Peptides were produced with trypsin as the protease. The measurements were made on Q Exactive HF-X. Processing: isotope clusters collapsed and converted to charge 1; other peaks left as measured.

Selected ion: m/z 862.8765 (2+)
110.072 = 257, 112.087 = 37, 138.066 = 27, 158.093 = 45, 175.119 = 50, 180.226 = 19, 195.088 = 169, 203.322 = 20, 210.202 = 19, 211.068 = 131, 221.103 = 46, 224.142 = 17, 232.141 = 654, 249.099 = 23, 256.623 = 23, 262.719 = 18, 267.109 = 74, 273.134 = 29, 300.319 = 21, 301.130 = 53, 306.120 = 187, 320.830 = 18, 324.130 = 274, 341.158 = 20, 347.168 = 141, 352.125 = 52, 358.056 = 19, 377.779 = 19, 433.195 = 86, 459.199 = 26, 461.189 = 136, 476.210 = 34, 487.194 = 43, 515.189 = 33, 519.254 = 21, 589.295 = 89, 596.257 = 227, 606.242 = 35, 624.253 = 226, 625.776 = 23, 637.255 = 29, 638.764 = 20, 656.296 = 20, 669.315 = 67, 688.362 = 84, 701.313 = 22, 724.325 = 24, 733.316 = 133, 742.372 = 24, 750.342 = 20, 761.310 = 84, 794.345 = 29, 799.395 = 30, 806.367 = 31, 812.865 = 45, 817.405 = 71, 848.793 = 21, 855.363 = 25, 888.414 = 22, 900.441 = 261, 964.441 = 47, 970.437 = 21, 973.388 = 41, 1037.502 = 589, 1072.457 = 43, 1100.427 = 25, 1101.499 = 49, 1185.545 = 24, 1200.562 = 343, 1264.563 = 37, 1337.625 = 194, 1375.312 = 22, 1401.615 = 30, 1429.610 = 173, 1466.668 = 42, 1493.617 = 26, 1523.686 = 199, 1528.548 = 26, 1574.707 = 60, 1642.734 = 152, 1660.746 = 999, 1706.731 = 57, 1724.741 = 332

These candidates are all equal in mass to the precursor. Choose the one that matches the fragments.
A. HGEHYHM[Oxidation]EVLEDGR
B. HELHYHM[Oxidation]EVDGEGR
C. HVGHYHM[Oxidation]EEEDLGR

Candidate A. Matched b and y fragment ions: 19 for A, 5 for B and 5 for C.

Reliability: 99%
Identified fragments:
110.072 imm. H
112.087 imm. R-NH3
158.093 y1-NH3
175.119 y1
195.088 b2
232.141 y2
306.120 b3-H2O
324.130 b3
347.168 y3
433.195 a4
461.189 b4
476.210 y4
487.194 internal GEHY
589.295 y5
596.257 a5
606.242 b5-H2O
624.253 b5
669.315 y11-CH4SO++
688.362 y6
701.313 y11++
733.316 a6
761.310 b6
794.345 y13++
799.395 y7-H2O
817.405 y7
900.441 y8-CH4SO
964.441 y8
973.388 b8-CH4SO
1037.502 y9-CH4SO
1072.457 b9-CH4SO
1101.499 y9
1185.545 b10-CH4SO
1200.562 y10-CH4SO
1264.563 y10
1337.625 y11-CH4SO
1401.615 y11
1429.610 b12-CH4SO
1466.668 y12-CH4SO
1493.617 b12
1523.686 y13-CH4SO
1724.741 precursor